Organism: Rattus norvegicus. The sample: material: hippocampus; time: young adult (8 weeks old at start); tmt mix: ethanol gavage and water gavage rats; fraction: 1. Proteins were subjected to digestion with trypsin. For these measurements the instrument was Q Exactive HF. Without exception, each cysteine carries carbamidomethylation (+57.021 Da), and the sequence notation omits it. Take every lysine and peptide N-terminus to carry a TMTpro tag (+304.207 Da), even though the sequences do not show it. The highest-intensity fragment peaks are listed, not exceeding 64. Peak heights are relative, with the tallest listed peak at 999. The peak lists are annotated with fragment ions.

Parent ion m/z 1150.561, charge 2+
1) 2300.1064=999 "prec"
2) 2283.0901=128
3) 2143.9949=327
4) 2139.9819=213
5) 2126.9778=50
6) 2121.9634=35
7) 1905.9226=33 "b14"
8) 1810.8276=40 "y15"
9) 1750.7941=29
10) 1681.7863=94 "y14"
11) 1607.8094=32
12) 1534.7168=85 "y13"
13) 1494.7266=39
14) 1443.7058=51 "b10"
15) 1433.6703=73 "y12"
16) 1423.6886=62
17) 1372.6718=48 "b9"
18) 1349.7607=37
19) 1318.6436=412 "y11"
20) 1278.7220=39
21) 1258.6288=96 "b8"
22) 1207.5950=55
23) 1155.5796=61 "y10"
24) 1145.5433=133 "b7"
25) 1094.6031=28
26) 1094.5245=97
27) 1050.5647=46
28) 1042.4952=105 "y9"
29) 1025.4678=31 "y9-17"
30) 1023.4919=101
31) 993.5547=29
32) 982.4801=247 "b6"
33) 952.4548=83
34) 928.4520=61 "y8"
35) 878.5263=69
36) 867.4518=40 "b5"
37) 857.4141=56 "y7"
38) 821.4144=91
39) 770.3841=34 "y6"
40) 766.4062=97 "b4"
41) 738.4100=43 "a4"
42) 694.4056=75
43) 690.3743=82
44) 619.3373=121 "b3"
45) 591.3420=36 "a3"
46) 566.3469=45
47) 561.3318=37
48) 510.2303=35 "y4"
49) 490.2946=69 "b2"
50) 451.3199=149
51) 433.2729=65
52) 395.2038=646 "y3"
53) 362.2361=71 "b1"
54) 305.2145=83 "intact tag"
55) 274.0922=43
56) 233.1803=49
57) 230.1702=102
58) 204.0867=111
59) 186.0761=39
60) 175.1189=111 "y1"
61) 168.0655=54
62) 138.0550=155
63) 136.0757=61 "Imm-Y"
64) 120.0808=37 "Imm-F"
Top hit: GQEFTDYINASFIDGYR, almost certain, 99%
Modified residues: only the fixed ones; Elemental formula: C98[13C]7H151N23[15N]2O33; Explained intensity: 61%; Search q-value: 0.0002; Source protein: Receptor-type tyrosine-protein phosphatase epsilon (Ptpre, B2GV87); Residues: 474-490; Precursor neutral mass: 2299.107 Da; Stretches of unproven order: F12-I13, G15-Y16